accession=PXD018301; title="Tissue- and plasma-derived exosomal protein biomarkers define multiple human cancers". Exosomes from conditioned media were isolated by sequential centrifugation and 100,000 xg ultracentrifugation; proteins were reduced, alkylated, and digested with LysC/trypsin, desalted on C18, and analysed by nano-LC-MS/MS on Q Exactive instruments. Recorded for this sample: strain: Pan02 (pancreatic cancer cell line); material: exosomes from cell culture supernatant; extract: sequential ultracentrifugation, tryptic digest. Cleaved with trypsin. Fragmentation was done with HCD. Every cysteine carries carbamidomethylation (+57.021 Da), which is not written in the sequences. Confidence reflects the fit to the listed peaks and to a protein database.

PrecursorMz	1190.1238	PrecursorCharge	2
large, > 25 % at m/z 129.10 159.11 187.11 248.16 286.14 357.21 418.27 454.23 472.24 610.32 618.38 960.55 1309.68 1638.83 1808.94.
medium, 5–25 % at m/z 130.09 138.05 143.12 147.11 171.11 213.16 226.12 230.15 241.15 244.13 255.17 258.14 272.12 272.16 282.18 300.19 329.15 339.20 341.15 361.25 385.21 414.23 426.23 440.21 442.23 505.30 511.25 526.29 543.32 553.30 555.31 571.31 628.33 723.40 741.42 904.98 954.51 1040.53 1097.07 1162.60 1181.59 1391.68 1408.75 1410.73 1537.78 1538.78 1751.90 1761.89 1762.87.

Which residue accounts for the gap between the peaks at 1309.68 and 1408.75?
The spacing of 99.07 matches valine (V), whose residue mass is 99.07.

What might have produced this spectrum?
SVLGDVGITEVFSDRADLSGITK (0.99)

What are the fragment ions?
129.10 (y1-H2O) | 130.09 (y1-NH3) | 143.12 (internal LG-CO) | 147.11 (y1) | 159.11 (a2) | 171.11 (internal LG) | 187.11 (b2) | 213.16 (internal VL) | 230.15 (y2-H2O) | 248.16 (y2) | 258.14 (internal LSG) | 272.12 (internal GDV) | 272.16 (internal GIT) | 282.18 (b3-H2O) | 286.14 (internal LGD) | 300.19 (b3) | 329.15 (internal GDVG) | 339.20 (b4-H2O) | 357.21 (b4) | 361.25 (y3) | 385.21 (internal VLGD) | 418.27 (y4) | 454.23 (b5-H2O) | 472.24 (b5) | 505.30 (y5) | 543.32 (a6) | 553.30 (b6-H2O) | 571.31 (b6) | 610.32 (b7-H2O) | 618.38 (y6) | 628.33 (b7) | 723.40 (b8-H2O) | 741.42 (b8) | 904.98 (y17^2) | 954.51 (y18^2) | 960.55 (y9) | 1040.53 (y20^2) | 1097.07 (y21^2) | 1162.60 (y11) | 1309.68 (y12) | 1408.75 (y13) | 1537.78 (y14) | 1538.78 (y14 isotope) | 1638.83 (y15) | 1751.90 (y16) | 1808.94 (y17)

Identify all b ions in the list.
b2, b3, b4, b5, b6, b7 and b8.